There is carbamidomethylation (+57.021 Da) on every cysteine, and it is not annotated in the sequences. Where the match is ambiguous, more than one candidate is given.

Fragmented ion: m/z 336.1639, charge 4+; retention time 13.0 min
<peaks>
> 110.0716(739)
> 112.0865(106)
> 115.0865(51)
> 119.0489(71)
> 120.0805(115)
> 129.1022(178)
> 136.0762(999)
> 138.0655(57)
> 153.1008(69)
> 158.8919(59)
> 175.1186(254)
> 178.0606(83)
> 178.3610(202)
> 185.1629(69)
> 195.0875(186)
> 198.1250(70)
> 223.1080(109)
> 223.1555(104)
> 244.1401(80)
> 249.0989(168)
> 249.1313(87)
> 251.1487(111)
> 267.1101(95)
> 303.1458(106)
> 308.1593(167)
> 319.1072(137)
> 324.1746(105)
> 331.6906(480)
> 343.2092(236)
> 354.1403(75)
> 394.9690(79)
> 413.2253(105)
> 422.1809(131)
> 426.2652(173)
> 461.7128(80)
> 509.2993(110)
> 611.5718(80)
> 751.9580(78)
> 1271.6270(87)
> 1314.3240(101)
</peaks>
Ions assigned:
ion	m/z
immonium H	110.0716
immonium R-NH3	112.0865
immonium Y	136.0762
y1	175.1186
b2-H2O	249.0989
b2	267.1101
y5++	331.6906
y3	343.2092
b3	354.1403
y6++	413.2253
Rank 1: EHSYYYRPAR
Probability: 99%
Other candidates: none in contention
Modified residues: none; Molecular formula: C61H84N18O17; Monoisotopic mass: 1340.6262 Da; Error: +0.2 ppm; Bond coverage: 6 of 9; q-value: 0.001; From protein: Cilia- and flagella-associated protein 90 (CFAP90, A4QMS7); Protein positions: 40-49; Organism: Homo sapiens; Residues whose order the peaks leave open: E1-H2, Y6-R7, P8-A9

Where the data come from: In terms of species, the sample is from Homo sapiens. Experimental condition: material: sperm; extract: acid-extracted protamines, gel bands of protamine 1 and 2. For digestion, trypsin was used. Instrument: Orbitrap Fusion Lumos.